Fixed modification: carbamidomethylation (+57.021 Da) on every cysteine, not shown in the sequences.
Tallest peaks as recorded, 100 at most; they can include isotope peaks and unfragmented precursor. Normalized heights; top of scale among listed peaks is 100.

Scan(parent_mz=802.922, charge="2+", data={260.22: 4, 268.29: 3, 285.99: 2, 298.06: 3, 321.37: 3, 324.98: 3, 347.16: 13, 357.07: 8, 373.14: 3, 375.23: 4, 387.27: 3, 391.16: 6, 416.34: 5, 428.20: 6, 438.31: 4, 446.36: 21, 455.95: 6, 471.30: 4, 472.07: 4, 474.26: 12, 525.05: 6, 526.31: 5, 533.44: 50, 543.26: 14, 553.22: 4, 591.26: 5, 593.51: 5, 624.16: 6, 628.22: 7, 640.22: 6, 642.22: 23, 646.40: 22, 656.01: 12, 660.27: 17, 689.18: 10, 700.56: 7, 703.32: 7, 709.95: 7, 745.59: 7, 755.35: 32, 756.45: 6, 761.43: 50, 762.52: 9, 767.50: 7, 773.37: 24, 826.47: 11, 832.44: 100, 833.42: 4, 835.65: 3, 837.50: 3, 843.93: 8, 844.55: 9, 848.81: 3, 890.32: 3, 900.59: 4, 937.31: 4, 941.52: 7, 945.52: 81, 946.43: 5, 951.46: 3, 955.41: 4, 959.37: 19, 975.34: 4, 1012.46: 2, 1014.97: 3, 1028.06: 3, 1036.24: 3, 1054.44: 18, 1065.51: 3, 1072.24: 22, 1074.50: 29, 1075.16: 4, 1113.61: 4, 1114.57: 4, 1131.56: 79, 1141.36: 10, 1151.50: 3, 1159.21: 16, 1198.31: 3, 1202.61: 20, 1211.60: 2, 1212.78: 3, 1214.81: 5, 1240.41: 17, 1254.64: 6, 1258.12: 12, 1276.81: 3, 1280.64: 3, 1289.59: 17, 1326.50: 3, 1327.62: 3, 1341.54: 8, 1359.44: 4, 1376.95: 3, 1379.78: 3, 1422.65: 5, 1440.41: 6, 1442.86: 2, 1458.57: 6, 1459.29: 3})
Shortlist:
  VSESAGEIADISVTVK	confident
Mods: none | Molecular formula: C68H117N17O27 | Bond coverage: 11 of 15 | Species: Bacillus subtilis | Order not shown by the fragments: V1-E3, T14-K16
Fragment annotation: b3-H2O = 298.06, y3 = 347.16, a4 = 375.23, y4-H2O = 428.20, y4 = 446.36, b5 = 474.26, y5 = 533.44, b7-H2O = 642.22, y6 = 646.40, b7 = 660.27, b8-H2O = 755.35, b8-H2O isotope = 756.45, y7 = 761.43, y7 isotope = 762.52, b8 = 773.37, b9-H2O = 826.47, y8 = 832.44, y8 isotope = 833.42, y9 = 945.52, y9 isotope = 946.43, b10 = 959.37, b11-H2O = 1054.44, y10 = 1074.50, y11-H2O = 1113.61, y11-NH3 = 1114.57, y11 = 1131.56, y12 = 1202.61, y13 = 1289.59, b14-H2O = 1341.54

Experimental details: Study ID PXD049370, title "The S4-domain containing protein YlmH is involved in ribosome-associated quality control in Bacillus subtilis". This one is from Bacillus subtilis subsp. subtilis str. 168. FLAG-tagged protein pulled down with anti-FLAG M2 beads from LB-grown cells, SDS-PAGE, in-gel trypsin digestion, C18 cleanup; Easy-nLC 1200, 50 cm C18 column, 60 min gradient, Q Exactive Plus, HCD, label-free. Sample details: strain: 168; material: cells; medium: LB; extract: anti-FLAG affinity pull-down, in-gel tryptic digest. The proteins underwent trypsin digestion. The measurements were made on Q Exactive Plus. Low-resolution MS/MS; allow 0.5 m/z on fragment masses.